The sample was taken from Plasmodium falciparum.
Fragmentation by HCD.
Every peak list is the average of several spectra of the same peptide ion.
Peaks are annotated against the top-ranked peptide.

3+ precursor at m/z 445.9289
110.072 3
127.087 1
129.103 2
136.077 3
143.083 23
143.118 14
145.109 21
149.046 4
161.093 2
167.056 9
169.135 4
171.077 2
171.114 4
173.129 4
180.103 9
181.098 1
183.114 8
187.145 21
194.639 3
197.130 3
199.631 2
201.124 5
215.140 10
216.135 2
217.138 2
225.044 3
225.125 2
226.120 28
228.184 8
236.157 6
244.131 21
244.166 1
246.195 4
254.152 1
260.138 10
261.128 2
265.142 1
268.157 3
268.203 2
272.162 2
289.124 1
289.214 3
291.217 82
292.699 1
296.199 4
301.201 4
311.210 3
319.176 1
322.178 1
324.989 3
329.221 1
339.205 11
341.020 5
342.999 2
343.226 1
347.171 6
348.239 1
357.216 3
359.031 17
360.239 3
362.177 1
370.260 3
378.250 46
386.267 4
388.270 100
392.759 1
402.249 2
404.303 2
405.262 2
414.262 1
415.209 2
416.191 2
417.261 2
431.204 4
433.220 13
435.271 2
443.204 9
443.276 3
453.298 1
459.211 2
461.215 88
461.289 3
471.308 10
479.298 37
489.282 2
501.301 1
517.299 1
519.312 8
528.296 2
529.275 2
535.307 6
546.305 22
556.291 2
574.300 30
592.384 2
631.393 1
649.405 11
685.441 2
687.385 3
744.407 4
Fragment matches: y1 at 291.217; y2 at 378.250; y3 at 479.298; y4 at 592.384; y5 at 649.405; b1 at 260.138; b2 at 347.171; b3 at 461.215; b4 at 574.300; b5 at 687.385; b6 at 744.407; y2-H2O at 360.239; y3-H2O at 461.289; y5-H2O at 631.393; b3-H2O at 443.204; b4-H2O at 556.291; a2 at 319.176; a3 at 433.220; a4 at 546.305; internal-LG-CO at 143.118; internal-LG at 171.114; internal-IT-CO at 187.145; internal-IT-H2O at 197.130; internal-IT at 215.140; internal-GIT-H2O at 254.152; internal-GIT at 272.162; whole tag at 145.109
ID: [iTRAQ4plex]-DSNILGITSK[iTRAQ4plex]
Assignment confidence: 99%
Modifications: an iTRAQ 4-plex tag on the N-terminus and an iTRAQ 4-plex tag on K10 | Cleavages seen: 9 of 9 | From protein: Proline--tRNA ligase (proRS, Q8I5R7) | Location: 248-257 | Order not shown by the fragments: none